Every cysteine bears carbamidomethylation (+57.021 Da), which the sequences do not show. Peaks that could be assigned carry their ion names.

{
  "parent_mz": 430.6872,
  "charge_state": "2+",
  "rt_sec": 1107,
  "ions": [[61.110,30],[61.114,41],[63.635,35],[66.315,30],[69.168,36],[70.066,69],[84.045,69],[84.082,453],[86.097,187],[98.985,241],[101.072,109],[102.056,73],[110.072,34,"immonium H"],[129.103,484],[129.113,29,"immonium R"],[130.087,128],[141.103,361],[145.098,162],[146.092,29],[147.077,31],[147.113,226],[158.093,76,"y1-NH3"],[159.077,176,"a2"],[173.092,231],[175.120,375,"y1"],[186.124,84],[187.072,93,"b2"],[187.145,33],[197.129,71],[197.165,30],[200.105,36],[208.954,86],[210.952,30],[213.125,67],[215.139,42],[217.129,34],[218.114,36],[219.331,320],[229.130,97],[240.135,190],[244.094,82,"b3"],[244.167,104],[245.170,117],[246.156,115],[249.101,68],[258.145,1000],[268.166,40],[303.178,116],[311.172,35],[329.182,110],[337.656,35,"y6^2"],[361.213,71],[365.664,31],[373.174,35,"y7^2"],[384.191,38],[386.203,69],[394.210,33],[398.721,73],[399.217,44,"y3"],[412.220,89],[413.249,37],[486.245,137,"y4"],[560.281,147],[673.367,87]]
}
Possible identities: {"DAGMSHSR": 0.90}
Mods: none
Calculated mass: 859.3606 Da
Precursor error: -0.9 ppm
Backbone bonds with an ion: 6 of 7
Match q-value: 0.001
Organism: Drosophila melanogaster
Measured neutral mass: 859.360 Da
Order not fixed by the main ion series: H6-S7

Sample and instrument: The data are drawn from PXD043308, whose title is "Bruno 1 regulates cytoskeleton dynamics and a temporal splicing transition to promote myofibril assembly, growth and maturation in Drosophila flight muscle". Sample organism: Drosophila melanogaster. Proteins were cut into peptides with trypsin. These are HCD spectra acquired on Q Exactive HF.